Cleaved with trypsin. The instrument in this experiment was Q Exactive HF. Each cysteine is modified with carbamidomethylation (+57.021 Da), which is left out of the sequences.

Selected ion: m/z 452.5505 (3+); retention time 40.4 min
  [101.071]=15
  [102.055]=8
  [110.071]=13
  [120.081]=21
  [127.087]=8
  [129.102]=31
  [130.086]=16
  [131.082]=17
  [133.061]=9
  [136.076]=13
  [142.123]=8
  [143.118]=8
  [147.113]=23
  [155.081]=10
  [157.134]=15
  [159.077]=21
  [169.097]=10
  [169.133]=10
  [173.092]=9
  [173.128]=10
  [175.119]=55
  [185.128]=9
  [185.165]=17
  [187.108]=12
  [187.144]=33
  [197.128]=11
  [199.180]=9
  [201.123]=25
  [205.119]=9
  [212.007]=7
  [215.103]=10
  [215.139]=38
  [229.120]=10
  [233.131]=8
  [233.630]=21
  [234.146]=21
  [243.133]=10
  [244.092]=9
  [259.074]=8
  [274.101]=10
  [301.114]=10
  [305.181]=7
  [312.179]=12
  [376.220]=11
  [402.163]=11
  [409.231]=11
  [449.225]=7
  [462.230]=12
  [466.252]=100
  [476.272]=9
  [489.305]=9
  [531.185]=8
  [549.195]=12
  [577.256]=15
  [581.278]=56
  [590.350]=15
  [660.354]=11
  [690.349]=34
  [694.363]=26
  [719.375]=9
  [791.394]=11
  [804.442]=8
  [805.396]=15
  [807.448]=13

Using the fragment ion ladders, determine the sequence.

The precursor is at m/z 452.5505, its charge is 3+, and its neutral mass is 1354.630 Da.

y ladder, starting at 19.018 for water plus a proton, read from the C-terminus:
y1 175.119: +156.101 = R
y2 312.179: +137.060 = H
y3 409.231: +97.052 = P
y4 466.252: +57.021 = G
y5 581.278: +115.026 = D
y6 694.363: +113.085 = L/I
y7 807.448: +113.085 = L/I
Difference between MH+ and the last y ion: 548.19 = residues left unassigned

b-ion ladder, read starting at the N-terminus, from a single proton (1.007):
b2 159.077: +158.070 = perhaps A + S, or G + T (order unknown)
b3 274.101: +115.024 = D
b4 402.163: +128.062 = Q
b5 549.195: +147.032 = M(+15.99)

Partial sequence: <gap 158.070>DQM(ox)LLDGPHR. I and L are not distinguished.

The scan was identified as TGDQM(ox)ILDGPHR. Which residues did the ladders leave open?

The gap of 158.070 is TG, calculated 158.069.
The whole peptide comes to 1354.630 Da, against 1354.630 measured.

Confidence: 99%
Peak identities: 175.119 = y1; 312.179 = y2; 409.231 = y3; 205.119 = y3^2; 466.252 = y4; 233.630 = y4^2; 581.278 = y5; 694.363 = y6; 807.448 = y7; 159.077 = b2; 274.101 = b3; 402.163 = b4; 549.195 = b5; 449.225 = y4-NH3; 531.185 = b5-H2O; 131.082 = a2; 301.114 = internal-GDQ; 101.071 = Imm-Q; 110.071 = Imm-H